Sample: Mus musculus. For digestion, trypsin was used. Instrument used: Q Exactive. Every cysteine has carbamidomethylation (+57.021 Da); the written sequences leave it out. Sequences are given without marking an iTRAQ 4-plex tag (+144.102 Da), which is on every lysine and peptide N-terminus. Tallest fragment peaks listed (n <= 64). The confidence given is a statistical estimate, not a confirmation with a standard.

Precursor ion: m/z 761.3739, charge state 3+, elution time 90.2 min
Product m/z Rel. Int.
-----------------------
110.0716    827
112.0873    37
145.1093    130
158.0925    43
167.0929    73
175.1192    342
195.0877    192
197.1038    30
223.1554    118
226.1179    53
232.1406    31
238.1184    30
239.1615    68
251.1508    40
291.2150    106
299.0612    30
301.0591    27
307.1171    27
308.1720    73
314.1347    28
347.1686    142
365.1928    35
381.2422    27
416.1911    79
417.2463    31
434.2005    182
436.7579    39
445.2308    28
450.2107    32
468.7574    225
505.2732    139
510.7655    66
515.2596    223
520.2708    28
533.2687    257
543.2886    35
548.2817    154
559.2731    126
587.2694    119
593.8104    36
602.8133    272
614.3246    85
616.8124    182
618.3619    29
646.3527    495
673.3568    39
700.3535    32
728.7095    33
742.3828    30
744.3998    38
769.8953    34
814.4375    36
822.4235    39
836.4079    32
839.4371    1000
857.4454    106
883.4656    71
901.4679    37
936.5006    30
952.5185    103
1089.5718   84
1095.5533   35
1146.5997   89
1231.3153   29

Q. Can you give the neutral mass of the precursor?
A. Taking the proton mass 1.00728 off the m/z and then multiplying by 3 gives 2281.100 Da.

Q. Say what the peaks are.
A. [(175.12, "y1 +R"), (417.25, "y3 +LE"), (232.14, "b1 +S"), (347.17, "b2 +D"), (434.20, "b3 +S"), (533.27, "b4 +V"), (646.35, "b5 +L"), (814.44, "b7 +PA"), (901.47, "b8 +S"), (1095.55, "b10 +HG"), (548.28, "b10 2+"), (616.81, "b11 2+ +H"), (673.36, "b12 2+ +L"), (158.09, "y1-NH3"), (543.29, "y5-H3PO4"), (614.32, "y6-H3PO4"), (742.38, "y7-H3PO4"), (839.44, "y8-H3PO4"), (952.52, "y9-H3PO4"), (1089.57, "y10-H3PO4"), (1146.60, "y11-H3PO4"), (769.90, "y15-H3PO4 2+"), (416.19, "b3-H2O"), (515.26, "b4-H2O"), (883.47, "b8-H2O"), (510.77, "b9-H2O 2+"), (505.27, "a4"), (618.36, "a5"), (728.71, "precursor-H3PO4 3+"), (167.09, "internal-HG-CO"), (195.09, "internal-HG"), (223.16, "internal-HL-CO"), (226.12, "internal-PQ"), (251.15, "internal-HL"), (308.17, "internal-GHL"), (445.23, "internal-HGHL"), (450.21, "internal-PASHG"), (587.27, "internal-PASHGH"), (110.07, "imm. H"), (112.09, "imm. R-NH3"), (145.11, "cleaved tag")]

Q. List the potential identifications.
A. SDSVLPASHGHLPQAGS[Phospho]LER
Probability: 0.99

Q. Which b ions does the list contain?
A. b1, b2, b3, b4, b5, b7, b8, b10, b11 and b12.

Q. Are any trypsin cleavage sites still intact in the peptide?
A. The peptide contains none.